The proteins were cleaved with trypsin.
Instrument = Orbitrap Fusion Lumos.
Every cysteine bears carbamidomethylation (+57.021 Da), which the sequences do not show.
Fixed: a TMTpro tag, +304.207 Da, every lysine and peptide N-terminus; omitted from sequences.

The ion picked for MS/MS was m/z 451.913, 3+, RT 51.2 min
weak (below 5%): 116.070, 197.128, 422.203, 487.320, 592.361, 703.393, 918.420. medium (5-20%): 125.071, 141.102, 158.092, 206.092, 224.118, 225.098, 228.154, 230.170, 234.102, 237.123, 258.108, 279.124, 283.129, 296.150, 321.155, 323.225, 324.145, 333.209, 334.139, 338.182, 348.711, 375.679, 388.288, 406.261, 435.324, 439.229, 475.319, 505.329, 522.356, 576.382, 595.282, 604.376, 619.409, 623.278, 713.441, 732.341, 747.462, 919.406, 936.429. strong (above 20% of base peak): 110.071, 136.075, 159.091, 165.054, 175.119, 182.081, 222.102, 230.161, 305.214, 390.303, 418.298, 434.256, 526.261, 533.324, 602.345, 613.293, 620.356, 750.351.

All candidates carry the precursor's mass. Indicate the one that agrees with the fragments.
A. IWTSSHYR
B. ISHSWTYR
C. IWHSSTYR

Choice C (IWHSSTYR). Matched b and y ions: 7 for A, 6 for B and 10 for C.

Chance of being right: 99%
Ion assignments:
y1 175.12
y2 338.18
y3 439.23
y4 526.26
y5 613.29
y6 750.35
y6^2 375.68
y7 936.43
b1 418.30
b2 604.38
y1-NH3 158.09
y2-NH3 321.16
y3-NH3 422.20
y5-H2O 595.28
y6-H2O 732.34
y7-H2O 918.42
y7-NH3 919.41
a1 390.30
a2 576.38
a3 713.44
internal-HS 225.10
internal-WH-CO 296.15
internal-WH 324.15
immonium H 110.07
immonium Y 136.08
immonium W 159.09
intact tag 305.21